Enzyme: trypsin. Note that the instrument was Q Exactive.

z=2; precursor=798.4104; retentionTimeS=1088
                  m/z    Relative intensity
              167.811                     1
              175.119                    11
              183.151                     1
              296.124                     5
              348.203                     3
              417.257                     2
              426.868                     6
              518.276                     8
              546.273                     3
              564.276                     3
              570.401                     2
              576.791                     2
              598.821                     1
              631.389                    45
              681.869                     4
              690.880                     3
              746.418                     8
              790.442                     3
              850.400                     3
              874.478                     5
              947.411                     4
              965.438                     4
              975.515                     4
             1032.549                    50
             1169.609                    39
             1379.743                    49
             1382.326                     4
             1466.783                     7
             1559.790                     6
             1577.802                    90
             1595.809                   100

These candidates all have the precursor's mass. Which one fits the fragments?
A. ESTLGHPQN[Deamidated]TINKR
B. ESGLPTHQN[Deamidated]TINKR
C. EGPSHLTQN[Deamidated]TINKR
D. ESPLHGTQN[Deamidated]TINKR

Pick D, ESPLHGTQN[Deamidated]TINKR.

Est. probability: 99%
Matched peaks: 175.119 (y1+) | 296.124 (b3-H2O+) | 348.203 (internal PLH) | 417.257 (y3+) | 546.273 (b5-H2O+) | 564.276 (b5+) | 576.791 (y10-NH3++) | 631.389 (y5+) | 681.869 (y12-NH3++) | 746.418 (y6+) | 850.400 (b8+) | 874.478 (y7+) | 947.411 (b9-H2O+) | 965.438 (b9+) | 975.515 (y8+) | 1032.549 (y9+) | 1169.609 (y10+) | 1379.743 (y12+) | 1466.783 (y13+) | 1595.809 (p+)